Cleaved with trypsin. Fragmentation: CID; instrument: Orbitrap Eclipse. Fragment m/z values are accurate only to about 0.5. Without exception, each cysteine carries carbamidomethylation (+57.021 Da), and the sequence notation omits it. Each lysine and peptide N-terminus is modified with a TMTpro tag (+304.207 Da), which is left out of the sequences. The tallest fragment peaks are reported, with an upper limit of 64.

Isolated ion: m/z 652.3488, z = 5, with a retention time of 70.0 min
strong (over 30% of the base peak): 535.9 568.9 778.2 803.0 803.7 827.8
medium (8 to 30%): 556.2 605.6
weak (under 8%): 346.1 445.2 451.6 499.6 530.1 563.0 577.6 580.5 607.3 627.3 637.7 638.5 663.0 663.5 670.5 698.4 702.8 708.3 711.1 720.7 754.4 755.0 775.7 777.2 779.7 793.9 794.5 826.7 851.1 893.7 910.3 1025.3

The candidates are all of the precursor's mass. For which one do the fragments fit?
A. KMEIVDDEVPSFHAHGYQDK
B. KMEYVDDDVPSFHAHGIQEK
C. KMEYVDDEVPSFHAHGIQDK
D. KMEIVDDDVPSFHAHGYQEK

Answer: D
Count the b and y ions that match: 10 for A, 11 for B, 6 for C and 22 for D.

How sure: 99%
Peak assignments: {"y2": 580.5, "y11++": 803.0, "y11+++": 535.9, "b3++": 499.6, "b4++": 556.2, "b5++": 605.6, "b8++": 778.2, "b9++": 827.8, "y11-H2O++": 793.9, "y12+++ or y7++": 568.9}